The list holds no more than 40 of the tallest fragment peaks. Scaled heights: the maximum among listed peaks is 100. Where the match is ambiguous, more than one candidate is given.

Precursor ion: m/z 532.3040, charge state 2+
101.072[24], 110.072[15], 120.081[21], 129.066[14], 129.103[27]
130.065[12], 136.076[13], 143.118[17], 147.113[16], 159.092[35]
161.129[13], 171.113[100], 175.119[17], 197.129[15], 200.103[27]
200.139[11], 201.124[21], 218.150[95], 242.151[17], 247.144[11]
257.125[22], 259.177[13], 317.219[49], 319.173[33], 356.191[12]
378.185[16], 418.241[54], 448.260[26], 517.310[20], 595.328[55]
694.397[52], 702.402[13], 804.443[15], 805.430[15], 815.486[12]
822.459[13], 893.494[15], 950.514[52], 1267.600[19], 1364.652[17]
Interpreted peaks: imm(Q) at 101.072, imm(F) at 120.081, internal-GA at 129.066, y1-H2O at 129.103, a2 at 143.118, y1 at 147.113, b2 at 171.113, internal-AQ at 200.103, b3 at 242.151, internal-VF at 247.144, internal-GAQ at 257.125, y3 at 317.219, internal-GAQV at 356.191, internal-VFM at 378.185, y4 at 448.260, y5 at 595.328, y6 at 694.397, y7-NH3 at 805.430, y7 at 822.459, y8 at 893.494, y9 at 950.514
Interpretation: LGAQVFMIGK (0.99)
Modifications: none | Precursor mass error: +3.6 ppm | Intensity explained: 58% | From protein: Ribokinase (rbsK, A0AC62A0L9) | Species: Bacillus subtilis

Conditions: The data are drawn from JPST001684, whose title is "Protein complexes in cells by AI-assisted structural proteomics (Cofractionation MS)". The biological material was derived from Bacillus subtilis subsp. subtilis str. 168. Recorded for this sample: strain: 168. Protease: trypsin. MS instrument: Q Exactive.